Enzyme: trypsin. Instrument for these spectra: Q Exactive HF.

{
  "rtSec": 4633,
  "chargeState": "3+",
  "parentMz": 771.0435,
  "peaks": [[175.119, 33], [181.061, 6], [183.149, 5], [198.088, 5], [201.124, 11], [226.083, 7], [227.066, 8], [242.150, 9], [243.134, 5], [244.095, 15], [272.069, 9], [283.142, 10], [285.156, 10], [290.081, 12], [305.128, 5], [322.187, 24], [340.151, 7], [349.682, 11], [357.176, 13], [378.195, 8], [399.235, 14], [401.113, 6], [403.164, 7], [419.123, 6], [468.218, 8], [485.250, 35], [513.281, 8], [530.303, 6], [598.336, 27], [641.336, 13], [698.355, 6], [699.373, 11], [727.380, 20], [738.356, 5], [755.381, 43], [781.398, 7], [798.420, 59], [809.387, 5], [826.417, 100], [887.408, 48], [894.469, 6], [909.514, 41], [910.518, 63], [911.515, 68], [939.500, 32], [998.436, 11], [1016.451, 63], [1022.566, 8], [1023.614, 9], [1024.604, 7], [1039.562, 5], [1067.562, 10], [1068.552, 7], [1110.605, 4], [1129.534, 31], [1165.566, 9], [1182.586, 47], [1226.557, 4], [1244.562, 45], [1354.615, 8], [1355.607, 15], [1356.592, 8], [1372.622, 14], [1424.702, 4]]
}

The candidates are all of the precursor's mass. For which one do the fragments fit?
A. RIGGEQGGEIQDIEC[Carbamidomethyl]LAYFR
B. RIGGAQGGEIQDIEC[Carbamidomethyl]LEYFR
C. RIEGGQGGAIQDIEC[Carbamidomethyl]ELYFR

Select C (RIEGGQGGAIQDIEC[Carbamidomethyl]ELYFR). In terms of matched b and y ions, the counts are 9 for A, 14 for B and 22 for C.

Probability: 99%
Ions assigned:
175.119: y1
242.150: internal IQ
243.134: internal IE
244.095: internal QD
272.069: internal EC[Carbamidomethyl]-H2O
290.081: internal EC[Carbamidomethyl]
322.187: y2
349.682: b7(2+)
357.176: internal IQD
378.195: b8(2+)
399.235: b3
401.113: internal EC[Carbamidomethyl]E-H2O
403.164: internal IEC[Carbamidomethyl]
419.123: internal EC[Carbamidomethyl]E
485.250: y3
513.281: b5
598.336: y4
641.336: b6
698.355: b7
727.380: y5
738.356: b8-NH3
755.381: b8
798.420: a9
809.387: b9-NH3
826.417: b9
887.408: y6
939.500: b10
998.436: y7-H2O
1016.451: y7
1039.562: a11
1067.562: b11
1129.534: y8
1165.566: b12-NH3
1182.586: b12
1226.557: y9-H2O
1244.562: y9
1354.615: y10-H2O
1372.622: y10
1424.702: b14